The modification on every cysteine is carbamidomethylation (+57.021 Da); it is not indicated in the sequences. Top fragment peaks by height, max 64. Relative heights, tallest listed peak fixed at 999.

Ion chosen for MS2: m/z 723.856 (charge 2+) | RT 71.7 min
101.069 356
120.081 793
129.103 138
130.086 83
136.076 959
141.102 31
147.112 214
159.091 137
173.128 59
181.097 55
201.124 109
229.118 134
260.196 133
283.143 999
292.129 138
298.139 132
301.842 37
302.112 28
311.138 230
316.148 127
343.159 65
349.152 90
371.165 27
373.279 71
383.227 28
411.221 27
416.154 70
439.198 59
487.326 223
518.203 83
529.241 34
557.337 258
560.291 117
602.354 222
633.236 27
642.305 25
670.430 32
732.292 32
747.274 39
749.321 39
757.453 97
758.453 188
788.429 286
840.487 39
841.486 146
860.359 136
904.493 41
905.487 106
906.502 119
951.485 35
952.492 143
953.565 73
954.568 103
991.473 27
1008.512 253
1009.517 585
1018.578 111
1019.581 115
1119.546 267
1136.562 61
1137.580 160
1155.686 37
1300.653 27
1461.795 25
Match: FYQGYWDNLLK
Confidence in the match: very strong, 99%
Formula: C71H95N15O18
Bonds covered: 9 of 10
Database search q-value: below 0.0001
Source protein: Mannan polymerase complexes MNN9 subunit (SMACR_05727, A0A8S8ZG21)
Protein positions: 105-115
Order not shown by the fragments: F1-Y2
Explained peaks:
101.069 356 ?
120.081 793 imm(F)
129.103 138 y1-H2O
130.086 83 y1-NH3
136.076 959 imm(Y)
141.102 31 ?
147.112 214 y1
159.091 137 imm(W)
173.128 59 ?
181.097 55 ?
201.124 109 ?
229.118 134 ?
260.196 133 y2
283.143 999 a2
292.129 138 YQ internal
298.139 132 ?
301.842 37 ?
302.112 28 WD internal
311.138 230 b2
316.148 127 ?
343.159 65 DNL internal
349.152 90 YQG internal
371.165 27 ?
373.279 71 y3
383.227 28 ?
411.221 27 ?
416.154 70 WDN internal
439.198 59 b3
487.326 223 y4
518.203 83 ?
529.241 34 WDNL internal
557.337 258 ?
560.291 117 ?
602.354 222 y5
633.236 27 ?
642.305 25 ?
670.430 32 ?
732.292 32 ?
747.274 39 ?
749.321 39 ?
757.453 97 ?
758.453 188 ?
788.429 286 y6
840.487 39 ?
841.486 146 ?
860.359 136 ?
904.493 41 ?
905.487 106 ?
906.502 119 ?
951.485 35 y7
952.492 143 ?
953.565 73 ?
954.568 103 ?
991.473 27 y8-NH3
1008.512 253 y8
1009.517 585 ?
1018.578 111 ?
1019.581 115 ?
1119.546 267 y9-NH3
1136.562 61 y9
1137.580 160 ?
1155.686 37 ?
1300.653 27 ?
1461.795 25 ?
Probably co-isolated: VESILM[Oxidation]SLPLTAR (2+), giving b2 229.118, b3 316.148, y5 557.337, y7 757.453, y8 904.493

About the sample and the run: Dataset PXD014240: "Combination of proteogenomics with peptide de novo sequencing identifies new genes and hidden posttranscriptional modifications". In terms of species, the sample is from Sordaria macrospora. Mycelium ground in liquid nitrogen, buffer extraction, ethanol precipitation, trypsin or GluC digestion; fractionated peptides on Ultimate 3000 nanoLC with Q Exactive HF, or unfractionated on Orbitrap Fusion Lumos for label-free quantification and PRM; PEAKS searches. Experimental condition: strain: R19027 (wild type); genotype: wild type; genome: PRJNA391581; material: mycelium; time: 7 days; medium: BMM liquid medium; method: trypsin digestion, pH 8. Digestion of the proteins employed trypsin.